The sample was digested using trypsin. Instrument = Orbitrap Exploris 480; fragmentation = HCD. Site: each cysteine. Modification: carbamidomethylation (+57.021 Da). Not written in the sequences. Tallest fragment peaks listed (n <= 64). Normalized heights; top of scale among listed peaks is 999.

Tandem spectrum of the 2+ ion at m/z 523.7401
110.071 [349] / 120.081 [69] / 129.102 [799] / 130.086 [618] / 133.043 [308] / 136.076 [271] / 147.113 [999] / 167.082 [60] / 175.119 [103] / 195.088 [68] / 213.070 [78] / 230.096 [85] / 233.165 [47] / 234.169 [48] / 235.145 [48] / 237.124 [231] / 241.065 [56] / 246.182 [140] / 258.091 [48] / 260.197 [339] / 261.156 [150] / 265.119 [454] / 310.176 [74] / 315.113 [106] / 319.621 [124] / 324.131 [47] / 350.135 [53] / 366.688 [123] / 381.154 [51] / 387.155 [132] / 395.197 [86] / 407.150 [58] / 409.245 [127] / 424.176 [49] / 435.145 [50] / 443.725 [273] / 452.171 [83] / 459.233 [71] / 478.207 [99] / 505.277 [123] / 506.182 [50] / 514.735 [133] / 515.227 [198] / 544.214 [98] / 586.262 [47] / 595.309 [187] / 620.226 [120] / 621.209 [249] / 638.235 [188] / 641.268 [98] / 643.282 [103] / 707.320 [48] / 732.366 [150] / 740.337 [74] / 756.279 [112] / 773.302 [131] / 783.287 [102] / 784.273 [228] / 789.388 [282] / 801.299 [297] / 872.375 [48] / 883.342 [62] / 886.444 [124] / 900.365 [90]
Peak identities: 147.113 -> y1 +K; 246.182 -> y2 +V; 409.245 -> y3 +Y; 595.309 -> y5 +AD; 732.366 -> y6 +H; 366.688 -> y6²⁺; 789.388 -> y7 +G; 395.197 -> y7²⁺; 886.444 -> y8 +P; 443.725 -> y8²⁺; 258.091 -> b2 +CP; 315.113 -> b3 +G; 452.171 -> b4 +H; 638.235 -> b6 +AD; 319.621 -> b6²⁺; 801.299 -> b7 +Y; 900.365 -> b8 +V; 129.102 -> y1-H2O; 130.086 -> y1-NH3; 620.226 -> b6-H2O; 783.287 -> b7-H2O; 133.043 -> a1; 230.096 -> a2; 424.176 -> a4; 773.302 -> a7; 872.375 -> a8; 514.735 -> p-H2O²⁺; 515.227 -> p-NH3²⁺; 195.088 -> int GH; 324.131 -> int HAD; 350.135 -> int ADY; 381.154 -> int GHAD; 478.207 -> int PGHAD; 641.268 -> int PGHADY; 110.071 -> imm(H); 136.076 -> imm(Y)
Suggested sequence: CPGHADYVK (confident)
Mods: only the fixed ones | Formula: C45H67N13O14S | Calculated monoisotopic mass: 1045.4651 Da | Mass error: +0.5 ppm | Intensity explained: 68% | Bonds covered: 7 of 8 | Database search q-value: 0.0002 | Protein: Elongation factor Tu (tuf, A0A857DGL7) | Observed mass: 1045.466 Da | Termini: one end was not made by the enzyme | Order not shown by the fragments: A5-D6